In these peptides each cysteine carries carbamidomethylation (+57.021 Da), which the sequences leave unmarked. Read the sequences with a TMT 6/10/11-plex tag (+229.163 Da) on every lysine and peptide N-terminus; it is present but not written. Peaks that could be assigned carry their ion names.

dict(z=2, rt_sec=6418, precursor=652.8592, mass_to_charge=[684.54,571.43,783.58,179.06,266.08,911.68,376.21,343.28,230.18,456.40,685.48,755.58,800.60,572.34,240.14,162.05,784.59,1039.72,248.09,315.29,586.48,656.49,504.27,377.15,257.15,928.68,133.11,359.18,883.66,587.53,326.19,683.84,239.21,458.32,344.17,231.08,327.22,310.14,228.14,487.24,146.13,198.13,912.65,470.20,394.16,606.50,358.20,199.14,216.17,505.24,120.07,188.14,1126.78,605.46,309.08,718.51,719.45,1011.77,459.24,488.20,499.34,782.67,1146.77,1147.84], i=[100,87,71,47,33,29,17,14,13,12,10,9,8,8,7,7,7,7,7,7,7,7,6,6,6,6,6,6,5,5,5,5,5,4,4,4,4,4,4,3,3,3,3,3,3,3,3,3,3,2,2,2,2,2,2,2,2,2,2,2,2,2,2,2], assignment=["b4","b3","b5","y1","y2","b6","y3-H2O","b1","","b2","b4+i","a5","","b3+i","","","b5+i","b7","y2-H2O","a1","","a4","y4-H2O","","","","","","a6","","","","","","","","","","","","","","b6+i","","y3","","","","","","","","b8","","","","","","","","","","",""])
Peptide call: LLDLVQQSC
Confidence: confident, 99%
PTMs: only the fixed ones; Molecular formula: C53[13C]4H98N13[15N]O18S; Explained intensity: 74%; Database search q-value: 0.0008; Observed mass: 1303.704 Da; Cleavage: one end was not made by the enzyme; Order taken from the database: none

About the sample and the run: Sample from Homo sapiens. Peptides were generated by digestion with trypsin. Setup: Orbitrap Fusion, HCD. Fragment tolerance: 0.5 m/z.